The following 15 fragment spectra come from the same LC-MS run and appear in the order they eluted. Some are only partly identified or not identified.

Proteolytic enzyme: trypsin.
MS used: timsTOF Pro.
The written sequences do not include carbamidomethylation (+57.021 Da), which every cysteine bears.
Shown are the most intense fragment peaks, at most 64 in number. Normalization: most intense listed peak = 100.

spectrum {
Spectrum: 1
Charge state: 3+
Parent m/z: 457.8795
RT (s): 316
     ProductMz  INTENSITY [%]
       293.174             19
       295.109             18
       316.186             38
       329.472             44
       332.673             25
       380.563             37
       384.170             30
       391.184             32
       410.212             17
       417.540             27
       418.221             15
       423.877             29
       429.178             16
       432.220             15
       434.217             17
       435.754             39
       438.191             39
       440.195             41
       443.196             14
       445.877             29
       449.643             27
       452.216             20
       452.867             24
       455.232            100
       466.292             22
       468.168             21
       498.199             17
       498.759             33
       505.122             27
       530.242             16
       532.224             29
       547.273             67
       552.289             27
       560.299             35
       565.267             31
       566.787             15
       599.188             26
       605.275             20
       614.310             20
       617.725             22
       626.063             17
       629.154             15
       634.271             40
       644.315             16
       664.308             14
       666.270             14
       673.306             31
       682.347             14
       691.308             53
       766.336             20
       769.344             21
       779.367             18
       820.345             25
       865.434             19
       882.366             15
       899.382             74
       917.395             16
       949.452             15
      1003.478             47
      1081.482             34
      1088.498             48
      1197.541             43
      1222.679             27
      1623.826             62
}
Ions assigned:
mz,ion
432.22,y3
634.27,y5
691.31,y6
820.35,y7
917.40,y8
455.23,b3
552.29,b4
899.38,y8-H2O
532.22,y9-NH3^2
664.31,b5-NH3
What it could be:
1. YKYPEGSDQER (favoured)
Measured neutral mass: 1370.617 Da

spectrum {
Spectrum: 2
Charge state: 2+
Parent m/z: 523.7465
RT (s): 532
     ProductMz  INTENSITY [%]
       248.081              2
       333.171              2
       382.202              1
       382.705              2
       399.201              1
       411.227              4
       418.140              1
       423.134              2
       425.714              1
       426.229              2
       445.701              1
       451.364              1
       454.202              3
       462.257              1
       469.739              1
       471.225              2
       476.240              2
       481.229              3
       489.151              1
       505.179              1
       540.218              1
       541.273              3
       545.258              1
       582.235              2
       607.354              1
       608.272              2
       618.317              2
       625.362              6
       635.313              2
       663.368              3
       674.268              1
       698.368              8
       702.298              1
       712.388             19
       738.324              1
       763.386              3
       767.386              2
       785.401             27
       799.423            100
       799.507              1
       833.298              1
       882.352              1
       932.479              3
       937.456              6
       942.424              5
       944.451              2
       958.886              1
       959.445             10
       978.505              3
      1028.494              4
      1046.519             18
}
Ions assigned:
mz,ion
712.39,y5
799.42,y6
959.45,y7
942.42,y7-NH3
471.23,y7-H2O^2
What it could be:
1. SCSWHTLR (outside chance)
Measured neutral mass: 1045.478 Da

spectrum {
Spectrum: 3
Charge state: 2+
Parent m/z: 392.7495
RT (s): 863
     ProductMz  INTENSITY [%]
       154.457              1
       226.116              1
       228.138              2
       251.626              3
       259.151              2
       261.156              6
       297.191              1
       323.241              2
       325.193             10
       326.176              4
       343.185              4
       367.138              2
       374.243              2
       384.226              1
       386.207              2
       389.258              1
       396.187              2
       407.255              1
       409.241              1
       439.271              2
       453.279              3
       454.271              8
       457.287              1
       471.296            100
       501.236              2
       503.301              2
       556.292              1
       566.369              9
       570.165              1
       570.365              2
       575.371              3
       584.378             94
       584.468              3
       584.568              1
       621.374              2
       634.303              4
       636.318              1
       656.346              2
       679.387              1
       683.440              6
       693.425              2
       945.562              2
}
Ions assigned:
mz,ion
261.16,y2
374.24,y3
471.30,y4
584.38,y5
683.44,y6
454.27,y4-NH3
What it could be:
1. TVIPINK (probable)
PTMs: none
Mass error: -1.3 ppm
Measured neutral mass: 783.484 Da

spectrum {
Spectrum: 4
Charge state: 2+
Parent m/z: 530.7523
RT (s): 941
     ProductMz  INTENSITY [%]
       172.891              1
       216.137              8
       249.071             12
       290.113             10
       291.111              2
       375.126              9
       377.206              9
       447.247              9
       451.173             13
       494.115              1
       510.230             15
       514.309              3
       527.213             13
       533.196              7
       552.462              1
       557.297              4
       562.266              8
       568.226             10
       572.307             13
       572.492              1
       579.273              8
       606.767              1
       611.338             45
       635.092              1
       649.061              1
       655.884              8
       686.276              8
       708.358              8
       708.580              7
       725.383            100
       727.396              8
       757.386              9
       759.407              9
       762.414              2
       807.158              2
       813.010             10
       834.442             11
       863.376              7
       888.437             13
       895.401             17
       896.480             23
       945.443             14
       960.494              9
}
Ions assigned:
mz,ion
611.34,y5
725.38,y6
888.44,y7
216.14,y2-H2O
708.36,y6-NH3
What it could be:
1. DGYNYTLSK (favoured)
Measured neutral mass: 1059.490 Da

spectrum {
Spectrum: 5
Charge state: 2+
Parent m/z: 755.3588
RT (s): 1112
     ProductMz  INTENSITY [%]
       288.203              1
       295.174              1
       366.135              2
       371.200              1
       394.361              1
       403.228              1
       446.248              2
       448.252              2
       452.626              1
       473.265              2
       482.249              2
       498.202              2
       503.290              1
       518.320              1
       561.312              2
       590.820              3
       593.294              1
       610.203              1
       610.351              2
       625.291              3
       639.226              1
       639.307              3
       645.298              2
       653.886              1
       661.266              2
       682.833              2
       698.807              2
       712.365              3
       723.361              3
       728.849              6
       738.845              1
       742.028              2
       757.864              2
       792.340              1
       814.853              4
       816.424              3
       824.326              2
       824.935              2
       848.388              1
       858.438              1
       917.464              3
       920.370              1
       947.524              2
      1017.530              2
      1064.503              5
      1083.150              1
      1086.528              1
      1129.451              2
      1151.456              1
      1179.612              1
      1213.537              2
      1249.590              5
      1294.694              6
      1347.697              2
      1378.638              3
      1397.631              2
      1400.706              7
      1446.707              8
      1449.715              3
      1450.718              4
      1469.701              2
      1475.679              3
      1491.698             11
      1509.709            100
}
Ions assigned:
mz,ion
288.20,y2
403.23,y3
816.42,y7
917.46,y8
1064.50,y9
1249.59,y11
625.29,y11^2
593.29,y11-CH4SO^2
1509.71,parent
What it could be:
1. M[Oxidation]LGQM[Oxidation]TDQVADLR (favoured)
Measured neutral mass: 1508.703 Da

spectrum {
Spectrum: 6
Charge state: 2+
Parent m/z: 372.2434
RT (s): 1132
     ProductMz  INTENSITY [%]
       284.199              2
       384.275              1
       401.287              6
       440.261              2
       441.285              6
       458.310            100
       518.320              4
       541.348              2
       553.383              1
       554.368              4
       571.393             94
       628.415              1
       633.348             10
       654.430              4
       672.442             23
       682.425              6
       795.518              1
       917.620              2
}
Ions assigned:
mz,ion
401.29,y3
458.31,y4
571.39,y5
672.44,y6
441.29,y4-NH3
554.37,y5-NH3
654.43,y6-H2O
284.20,int(IGL)
What it could be:
1. ATIGLIR (probable)
PTMs: none
Mass error: +2.9 ppm
Measured neutral mass: 742.472 Da

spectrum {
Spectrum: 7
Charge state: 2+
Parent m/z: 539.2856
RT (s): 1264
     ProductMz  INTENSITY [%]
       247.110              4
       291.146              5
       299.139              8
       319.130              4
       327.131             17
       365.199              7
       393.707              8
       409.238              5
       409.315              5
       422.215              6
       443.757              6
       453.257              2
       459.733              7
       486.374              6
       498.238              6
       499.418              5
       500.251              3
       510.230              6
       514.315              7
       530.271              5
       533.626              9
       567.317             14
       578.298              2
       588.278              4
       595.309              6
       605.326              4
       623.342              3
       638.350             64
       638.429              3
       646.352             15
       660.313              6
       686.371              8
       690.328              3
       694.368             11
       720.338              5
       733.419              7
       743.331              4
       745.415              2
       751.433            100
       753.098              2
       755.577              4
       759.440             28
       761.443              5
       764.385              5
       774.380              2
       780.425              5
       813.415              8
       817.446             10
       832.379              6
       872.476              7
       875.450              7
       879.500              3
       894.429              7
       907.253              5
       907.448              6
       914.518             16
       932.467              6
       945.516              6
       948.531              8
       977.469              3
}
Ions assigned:
mz,ion
409.24,y3
567.32,y5
638.35,y6
751.43,y7
327.13,b2
832.38,b7
733.42,y7-H2O
422.22,b3-H2O
299.14,a2
530.27,parent-H2O^2
What it could be:
1. YYIAASYVK (favoured)
Measured neutral mass: 1076.557 Da

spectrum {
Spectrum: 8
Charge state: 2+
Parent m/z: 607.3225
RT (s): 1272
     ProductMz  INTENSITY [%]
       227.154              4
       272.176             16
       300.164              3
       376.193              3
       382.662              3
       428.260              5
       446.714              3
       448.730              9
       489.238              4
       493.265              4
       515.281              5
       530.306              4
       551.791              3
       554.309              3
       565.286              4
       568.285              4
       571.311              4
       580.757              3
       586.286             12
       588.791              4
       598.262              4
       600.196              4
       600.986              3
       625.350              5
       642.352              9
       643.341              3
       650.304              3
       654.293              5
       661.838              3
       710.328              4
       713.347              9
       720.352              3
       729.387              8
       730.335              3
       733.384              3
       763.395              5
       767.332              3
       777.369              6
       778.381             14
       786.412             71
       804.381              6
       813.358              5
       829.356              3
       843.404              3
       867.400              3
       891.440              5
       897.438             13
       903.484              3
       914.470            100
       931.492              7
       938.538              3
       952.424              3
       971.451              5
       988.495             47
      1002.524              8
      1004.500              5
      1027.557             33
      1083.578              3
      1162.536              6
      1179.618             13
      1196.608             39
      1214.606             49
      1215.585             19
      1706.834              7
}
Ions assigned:
mz,ion
272.18,y2
642.35,y5
729.39,y6
786.41,y7
914.47,y8
1027.56,y9
897.44,y8-NH3
448.73,y8-H2O^2
What it could be:
1. WLQGSQELPR (probable)
PTMs: none
Mass error: +4.4 ppm
Measured neutral mass: 1212.630 Da

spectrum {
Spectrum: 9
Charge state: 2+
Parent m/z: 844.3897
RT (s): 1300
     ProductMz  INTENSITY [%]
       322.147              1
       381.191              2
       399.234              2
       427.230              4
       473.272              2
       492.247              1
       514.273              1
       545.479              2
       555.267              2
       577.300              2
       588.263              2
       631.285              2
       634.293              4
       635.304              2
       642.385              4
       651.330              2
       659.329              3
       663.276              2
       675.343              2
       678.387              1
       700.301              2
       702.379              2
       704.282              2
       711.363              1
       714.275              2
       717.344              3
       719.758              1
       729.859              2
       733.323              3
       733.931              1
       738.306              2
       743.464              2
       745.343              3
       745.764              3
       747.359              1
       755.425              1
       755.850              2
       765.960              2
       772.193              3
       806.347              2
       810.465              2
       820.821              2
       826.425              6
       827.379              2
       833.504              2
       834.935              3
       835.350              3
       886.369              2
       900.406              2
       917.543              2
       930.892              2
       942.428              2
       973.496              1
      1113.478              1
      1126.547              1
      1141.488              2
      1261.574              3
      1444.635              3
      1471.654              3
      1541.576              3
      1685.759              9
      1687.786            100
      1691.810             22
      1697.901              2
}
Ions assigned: no assignments
What it could be: not identified
Measured neutral mass: 1686.765 Da

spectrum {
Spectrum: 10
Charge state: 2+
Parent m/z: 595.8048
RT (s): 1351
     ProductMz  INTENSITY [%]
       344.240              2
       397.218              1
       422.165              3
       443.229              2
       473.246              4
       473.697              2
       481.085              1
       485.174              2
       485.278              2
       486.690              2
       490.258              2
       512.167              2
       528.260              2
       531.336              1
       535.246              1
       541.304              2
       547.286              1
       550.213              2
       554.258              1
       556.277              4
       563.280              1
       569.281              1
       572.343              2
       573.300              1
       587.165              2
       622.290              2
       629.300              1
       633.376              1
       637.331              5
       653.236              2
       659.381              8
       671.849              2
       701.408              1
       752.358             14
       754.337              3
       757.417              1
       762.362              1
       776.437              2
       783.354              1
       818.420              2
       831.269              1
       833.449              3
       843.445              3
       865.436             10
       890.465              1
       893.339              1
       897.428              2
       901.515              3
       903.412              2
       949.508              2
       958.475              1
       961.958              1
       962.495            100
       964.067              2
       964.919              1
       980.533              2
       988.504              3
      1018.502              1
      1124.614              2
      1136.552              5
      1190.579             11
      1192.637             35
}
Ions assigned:
mz,ion
490.26,y5
637.33,y6
752.36,y7
865.44,y8
962.50,y9
What it could be:
1. VEPLDFGGTQK (probable)
PTMs: none
Mass error: -2.4 ppm
Measured neutral mass: 1189.595 Da

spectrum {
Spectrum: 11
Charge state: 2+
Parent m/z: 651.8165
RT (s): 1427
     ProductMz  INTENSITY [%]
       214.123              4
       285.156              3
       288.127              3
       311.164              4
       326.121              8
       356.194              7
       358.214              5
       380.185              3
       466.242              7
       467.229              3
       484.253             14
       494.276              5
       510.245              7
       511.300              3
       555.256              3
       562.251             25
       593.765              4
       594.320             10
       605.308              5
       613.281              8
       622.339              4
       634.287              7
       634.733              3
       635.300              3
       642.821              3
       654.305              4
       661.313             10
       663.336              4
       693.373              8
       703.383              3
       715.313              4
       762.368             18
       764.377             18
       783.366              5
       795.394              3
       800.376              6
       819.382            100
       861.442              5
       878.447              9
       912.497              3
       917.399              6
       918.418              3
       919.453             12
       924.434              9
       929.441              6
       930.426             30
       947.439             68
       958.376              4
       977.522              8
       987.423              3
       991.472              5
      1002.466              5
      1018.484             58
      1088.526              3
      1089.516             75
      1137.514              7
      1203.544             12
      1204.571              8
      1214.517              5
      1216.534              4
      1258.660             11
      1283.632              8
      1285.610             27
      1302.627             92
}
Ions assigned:
mz,ion
819.38,y7
947.44,y8
1018.48,y9
285.16,b3
356.19,b4
484.25,b5
1002.47,b9
930.43,y8-NH3
466.24,b5-H2O
467.23,b5-NH3
613.28,b6-H2O
642.82,parent-H2O^2
1302.63,parent
What it could be:
1. GNIAQM[Oxidation]YHAPGK (uncertain)
Measured neutral mass: 1301.618 Da

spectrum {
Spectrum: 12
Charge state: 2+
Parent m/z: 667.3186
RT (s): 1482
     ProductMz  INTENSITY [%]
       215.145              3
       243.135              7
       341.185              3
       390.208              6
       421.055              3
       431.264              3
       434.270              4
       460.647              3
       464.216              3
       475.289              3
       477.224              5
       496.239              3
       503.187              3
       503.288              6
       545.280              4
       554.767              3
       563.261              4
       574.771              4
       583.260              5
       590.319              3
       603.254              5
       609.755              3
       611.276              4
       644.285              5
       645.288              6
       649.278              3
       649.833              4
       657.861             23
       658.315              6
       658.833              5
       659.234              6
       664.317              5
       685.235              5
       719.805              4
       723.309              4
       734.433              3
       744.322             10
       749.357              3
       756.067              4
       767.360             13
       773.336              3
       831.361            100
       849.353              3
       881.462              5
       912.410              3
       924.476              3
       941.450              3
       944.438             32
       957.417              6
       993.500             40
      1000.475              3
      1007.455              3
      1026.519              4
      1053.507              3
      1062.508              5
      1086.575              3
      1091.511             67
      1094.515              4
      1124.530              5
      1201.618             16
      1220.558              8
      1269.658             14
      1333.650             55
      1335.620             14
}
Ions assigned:
mz,ion
496.24,y4
744.32,y6
831.36,y7
944.44,y8
1091.51,y9
1220.56,y10
243.14,b2
390.21,b3
503.29,b4
590.32,b5
767.36,y7-CH4SO
464.22,y8-NH3^2
658.32,parent-H2O^2
What it could be:
1. IEFISTM[Oxidation]EGYK (secure)
PTMs: oxidation on M7
Mass error: -3.4 ppm
Measured neutral mass: 1332.623 Da

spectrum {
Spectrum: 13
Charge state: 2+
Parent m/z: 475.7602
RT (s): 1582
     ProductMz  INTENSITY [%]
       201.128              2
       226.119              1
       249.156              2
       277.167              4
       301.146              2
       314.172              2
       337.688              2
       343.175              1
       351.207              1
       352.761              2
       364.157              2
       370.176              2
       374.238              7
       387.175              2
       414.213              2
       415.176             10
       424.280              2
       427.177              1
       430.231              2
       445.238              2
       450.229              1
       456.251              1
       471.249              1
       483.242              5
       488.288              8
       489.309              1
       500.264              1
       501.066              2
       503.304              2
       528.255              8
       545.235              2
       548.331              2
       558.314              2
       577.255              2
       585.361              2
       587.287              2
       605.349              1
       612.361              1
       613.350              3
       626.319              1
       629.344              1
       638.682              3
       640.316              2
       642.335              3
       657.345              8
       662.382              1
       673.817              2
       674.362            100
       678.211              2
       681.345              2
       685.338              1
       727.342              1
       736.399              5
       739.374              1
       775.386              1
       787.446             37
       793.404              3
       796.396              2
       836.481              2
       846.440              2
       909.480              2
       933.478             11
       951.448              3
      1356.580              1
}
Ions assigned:
mz,ion
374.24,y3
488.29,y4
674.36,y5
337.69,y5^2
787.45,y6
471.25,y4-NH3
657.35,y5-NH3
249.16,a2
414.21,int(LWN)
528.26,int(LWNN)
What it could be:
1. YLWNNIK (favoured)
Measured neutral mass: 949.506 Da

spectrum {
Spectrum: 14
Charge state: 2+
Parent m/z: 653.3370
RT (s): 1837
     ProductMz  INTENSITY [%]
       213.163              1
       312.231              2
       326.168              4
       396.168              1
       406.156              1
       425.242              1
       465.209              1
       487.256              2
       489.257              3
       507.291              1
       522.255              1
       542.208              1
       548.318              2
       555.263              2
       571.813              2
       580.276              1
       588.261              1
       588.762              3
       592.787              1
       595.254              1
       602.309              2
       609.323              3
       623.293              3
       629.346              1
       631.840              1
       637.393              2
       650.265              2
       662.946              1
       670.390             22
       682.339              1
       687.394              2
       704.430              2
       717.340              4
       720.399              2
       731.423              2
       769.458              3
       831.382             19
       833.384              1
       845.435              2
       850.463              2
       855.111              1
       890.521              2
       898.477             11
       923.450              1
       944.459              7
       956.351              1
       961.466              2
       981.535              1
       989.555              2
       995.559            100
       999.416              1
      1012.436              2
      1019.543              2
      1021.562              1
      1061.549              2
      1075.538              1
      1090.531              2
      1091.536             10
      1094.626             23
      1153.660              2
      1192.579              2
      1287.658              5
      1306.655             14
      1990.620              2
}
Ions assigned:
mz,ion
602.31,y5
717.34,y6
831.38,y7
944.46,y8
1091.54,y9
1192.58,y10
What it could be:
1. LTFINDLCGPR (probable)
PTMs: only the fixed ones
Mass error: +3.6 ppm
Measured neutral mass: 1304.659 Da

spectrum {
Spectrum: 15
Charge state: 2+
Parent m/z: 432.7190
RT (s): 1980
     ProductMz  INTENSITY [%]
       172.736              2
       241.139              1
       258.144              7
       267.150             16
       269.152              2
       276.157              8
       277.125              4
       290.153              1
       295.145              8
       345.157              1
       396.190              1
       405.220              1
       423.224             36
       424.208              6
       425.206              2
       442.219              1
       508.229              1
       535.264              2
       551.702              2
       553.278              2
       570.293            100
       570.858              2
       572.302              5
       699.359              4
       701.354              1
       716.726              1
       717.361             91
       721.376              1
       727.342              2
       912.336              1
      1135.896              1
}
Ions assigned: no assignments
What it could be: not identified
Measured neutral mass: 863.423 Da